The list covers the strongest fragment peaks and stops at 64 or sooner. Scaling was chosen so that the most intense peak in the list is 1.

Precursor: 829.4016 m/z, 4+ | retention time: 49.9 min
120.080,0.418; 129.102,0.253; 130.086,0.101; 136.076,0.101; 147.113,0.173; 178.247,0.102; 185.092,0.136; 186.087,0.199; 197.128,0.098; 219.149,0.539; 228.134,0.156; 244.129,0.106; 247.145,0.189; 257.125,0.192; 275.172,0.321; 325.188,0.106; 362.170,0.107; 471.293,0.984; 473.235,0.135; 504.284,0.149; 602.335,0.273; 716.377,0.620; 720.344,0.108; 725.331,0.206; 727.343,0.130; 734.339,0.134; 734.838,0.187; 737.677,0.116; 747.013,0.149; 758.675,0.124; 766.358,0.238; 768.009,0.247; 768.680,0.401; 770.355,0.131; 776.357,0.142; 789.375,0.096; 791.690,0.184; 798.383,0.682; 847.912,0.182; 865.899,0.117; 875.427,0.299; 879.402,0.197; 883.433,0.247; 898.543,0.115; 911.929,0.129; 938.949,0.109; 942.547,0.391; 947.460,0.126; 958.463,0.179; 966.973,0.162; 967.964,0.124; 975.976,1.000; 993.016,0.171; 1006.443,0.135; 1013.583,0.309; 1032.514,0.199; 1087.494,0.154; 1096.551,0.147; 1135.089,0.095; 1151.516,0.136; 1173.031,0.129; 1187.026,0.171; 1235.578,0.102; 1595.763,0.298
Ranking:
1. VFDKNDGVTM(ox)QIGQAVPGFNEALLNMPVGAK + a calcium ion in place of two protons (+37.947 Da) (site open), 90%
Interpreted peaks: imm F at 120.08 | y_1-H2O at 129.10 | y_1-NH3 at 130.09 | y_1 at 147.11 | internal-GQ at 186.09 | internal-VP at 197.13 | a_2 at 219.15 | internal-LN at 228.13 | internal-DK at 244.13 | b_2 at 247.15 | internal-GQA at 257.13 | y_3 at 275.17 | internal-AVPG at 325.19 | b_3 at 362.17 | y_5 at 471.29 | b_4-NH3 at 473.24 | y_6 at 602.34 | y_7 at 716.38 | b_14-H2O(2+) at 766.36 | b_7 at 776.36 | y_15-H2O(2+) at 789.38 | y_15(2+) at 798.38 | y_16(2+) at 847.91 | b_8 at 875.43 | y_17(2+) at 883.43 | y_18-NH3(2+) at 938.95 | y_9 at 942.55 | y_18(2+) at 947.46 | b_9-H2O at 958.46 | y_19-H2O(2+) at 966.97 | y_19(2+) at 975.98 | y_10 at 1013.58 | y_20(2+) at 1032.51 | y_21(2+) at 1096.55 | b_21(2+) at 1151.52 | b_22(2+) at 1187.03 | y_15 at 1595.76

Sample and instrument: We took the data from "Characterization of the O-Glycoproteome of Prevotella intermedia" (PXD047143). Sample origin: Prevotella intermedia ATCC 25611 = DSM 20706. Experimental condition: strain: ATCC 25611. Digested with trypsin. Data were collected on Orbitrap Fusion Lumos.